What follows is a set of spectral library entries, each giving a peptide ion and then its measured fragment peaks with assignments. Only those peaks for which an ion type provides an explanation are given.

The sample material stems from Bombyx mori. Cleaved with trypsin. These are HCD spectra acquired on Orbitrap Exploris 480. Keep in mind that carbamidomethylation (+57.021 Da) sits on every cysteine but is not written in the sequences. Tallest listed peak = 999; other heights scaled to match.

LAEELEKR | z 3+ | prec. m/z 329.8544
157.134 <253> (a2), 173.092 <969> (internal AE-28),
175.119 <847> (y1), 201.087 <653> (internal AE),
273.175 <121> (y4^2), 303.215 <537> (y2),
337.697 <130> (y5^2), 393.212 <589> (y6-18^2),
402.214 <143> (y6^2), 432.258 <447> (y3),
437.736 <368> (y7^2), 545.342 <625> (y4),
656.374 <161> (y5-18), 674.385 <999> (y5),
803.428 <192> (y6)
Confidence in the match: 0.99

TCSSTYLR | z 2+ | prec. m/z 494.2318
133.043 <97> (immonium C(cam)), 136.076 <201> (immonium Y),
175.119 <328> (y1), 234.092 <98> (a2),
262.086 <146> (b2), 288.204 <60> (y2),
451.270 <79> (y3), 552.316 <112> (y4),
639.348 <262> (y5), 708.373 <58> (y6-18),
726.380 <999> (y6), 886.409 <106> (y7)
Confidence in the match: 0.99

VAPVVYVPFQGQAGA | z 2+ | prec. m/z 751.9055
171.113 <266> (b2), 218.114 <223> (y3),
268.167 <435> (b3), 296.198 <999> (internal PVV),
314.147 <238> (internal QGQ), 339.242 <190> (a4),
362.211 <247> (internal VVY), 367.234 <499> (b4),
373.188 <793> (internal PFQ), 430.210 <218> (internal PFQG),
459.262 <690> (internal PVVY), 466.307 <280> (b5),
558.332 <459> (internal PVVYV), 629.365 <449> (b6),
758.354 <161> (y8-17), 775.375 <988> (y8),
874.445 <173> (y9)
Confidence in the match: 0.99